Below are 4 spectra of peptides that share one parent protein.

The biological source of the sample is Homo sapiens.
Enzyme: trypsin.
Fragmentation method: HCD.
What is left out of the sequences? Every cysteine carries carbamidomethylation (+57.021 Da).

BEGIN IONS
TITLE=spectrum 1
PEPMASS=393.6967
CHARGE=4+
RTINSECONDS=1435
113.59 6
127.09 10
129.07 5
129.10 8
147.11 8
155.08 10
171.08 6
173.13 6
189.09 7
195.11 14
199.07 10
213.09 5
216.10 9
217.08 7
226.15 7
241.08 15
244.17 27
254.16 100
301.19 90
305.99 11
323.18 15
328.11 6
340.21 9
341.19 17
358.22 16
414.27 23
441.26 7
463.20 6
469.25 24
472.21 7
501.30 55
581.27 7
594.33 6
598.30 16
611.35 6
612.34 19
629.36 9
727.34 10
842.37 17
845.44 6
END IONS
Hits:
* RPSQEEDTQSIGPK: very high
Ions assigned: {"b2": 254.16, "y3": 301.19, "y5": 501.30, "y2": 244.17, "b4": 469.25, "y4": 414.27, "y6-NH3": 612.34, "b7": 842.37, "b3": 341.19, "b5": 598.30, "b3-H2O": 323.18, "int(GP-CO)": 127.09, "int(DT-H2O)": 199.07, "b6": 727.34, "int(GP)": 155.08, "y6": 629.36, "int(SQ)": 216.10, "y1": 147.11, "y1-H2O": 129.10, "b8 2+": 472.21, "int(DT-CO)": 189.09, "a4": 441.26, "int(DT)": 217.08, "y2-H2O": 226.15, "b5-NH3": 581.27, "b8-H2O 2+": 463.20, "y6-H2O": 611.35, "y8": 845.44}

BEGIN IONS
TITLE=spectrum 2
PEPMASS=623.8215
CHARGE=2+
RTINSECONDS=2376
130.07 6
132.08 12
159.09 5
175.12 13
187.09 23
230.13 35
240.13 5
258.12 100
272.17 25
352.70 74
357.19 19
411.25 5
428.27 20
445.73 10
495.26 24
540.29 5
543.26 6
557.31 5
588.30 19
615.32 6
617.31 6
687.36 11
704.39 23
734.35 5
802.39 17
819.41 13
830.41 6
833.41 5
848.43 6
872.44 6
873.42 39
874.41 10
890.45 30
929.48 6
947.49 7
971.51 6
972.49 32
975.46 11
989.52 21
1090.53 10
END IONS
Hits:
* AWVAN(deam)FERPR: very high
Ions assigned: {"b2": 258.12, "y5 2+": 352.70, "y7-NH3": 873.42, "a2": 230.13, "y8-NH3": 972.49, "y7": 890.45, "y2": 272.17, "y8 2+": 495.26, "y5": 704.39, "y8": 989.52, "y3": 428.27, "b3": 357.19, "y9 2+": 588.30, "y6-NH3": 802.39, "y1": 175.12, "y6": 819.41, "b8": 975.46, "y5-NH3": 687.36, "y7 2+": 445.73, "b5": 543.26, "y8-H2O": 971.51, "y7-H2O": 872.44, "imm W": 159.09, "y4": 557.31, "y3-NH3": 411.25, "y4-NH3": 540.29}

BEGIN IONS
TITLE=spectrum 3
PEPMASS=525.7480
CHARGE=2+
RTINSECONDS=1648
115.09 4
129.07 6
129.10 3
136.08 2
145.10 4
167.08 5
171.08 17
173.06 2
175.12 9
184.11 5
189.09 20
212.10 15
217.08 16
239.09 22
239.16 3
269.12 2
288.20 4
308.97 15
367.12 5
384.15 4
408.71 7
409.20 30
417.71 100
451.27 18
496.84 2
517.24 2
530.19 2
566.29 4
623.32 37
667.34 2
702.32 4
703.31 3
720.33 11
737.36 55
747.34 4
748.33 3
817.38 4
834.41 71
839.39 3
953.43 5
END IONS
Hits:
* TDPNGDYIR: very high
Ions assigned: {"y7 2+": 417.71, "y7": 834.41, "y6": 737.36, "y5": 623.32, "y7-NH3 2+": 409.20, "a2": 189.09, "y3": 451.27, "b2": 217.08, "int(PN)": 212.10, "y6-NH3": 720.33, "y1": 175.12, "y7-H2O 2+": 408.71, "int(PN-CO)": 184.11, "y7-NH3": 817.38, "int(DPNG)": 384.15, "y2": 288.20, "y4": 566.29, "imm Y": 136.08, "int(GD)": 173.06, "int(PNG)": 269.12}

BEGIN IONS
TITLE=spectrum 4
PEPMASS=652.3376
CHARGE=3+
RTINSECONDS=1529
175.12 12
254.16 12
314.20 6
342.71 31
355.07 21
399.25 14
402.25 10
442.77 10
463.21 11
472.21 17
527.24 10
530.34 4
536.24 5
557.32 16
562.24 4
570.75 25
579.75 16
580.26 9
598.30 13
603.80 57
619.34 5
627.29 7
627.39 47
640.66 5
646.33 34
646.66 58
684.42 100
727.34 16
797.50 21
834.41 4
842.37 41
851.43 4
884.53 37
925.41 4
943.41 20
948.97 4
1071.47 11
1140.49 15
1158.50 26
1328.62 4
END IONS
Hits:
* RPSQEEDTQSIGPKVQR: very high
Ions assigned: {"y6": 684.42, "prec-NH3 3+": 646.66, "y5": 627.39, "b7": 842.37, "y8": 884.53, "prec-H2O 3+": 646.33, "y6 2+": 342.71, "b10": 1158.50, "b10-H2O 2+": 570.75, "y7": 797.50, "b8": 943.41, "b8 2+": 472.21, "b10 2+": 579.75, "b6": 727.34, "y10 2+": 557.32, "b10-H2O": 1140.49, "y7 2+": 399.25, "b5": 598.30, "b2": 254.16, "y1": 175.12, "b8-H2O 2+": 463.21, "b9": 1071.47, "b9-H2O 2+": 527.24, "y3": 402.25, "y8 2+": 442.77, "b11-H2O 2+": 627.29, "y5 2+": 314.20, "b9 2+": 536.24, "y4": 530.34, "b12": 1328.62, "y15 2+": 851.43, "b8-H2O": 925.41}

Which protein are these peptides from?
Cryptochrome-1 (CRY1, Q16526).

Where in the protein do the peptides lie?
AWVANFERPR (229-238), TDPNGDYIR (422-430), RPSQEEDTQSIGPK (566-579), RPSQEEDTQSIGPKVQR (566-582).

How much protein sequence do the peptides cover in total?
Covered: 36 of 586 residues = 6%.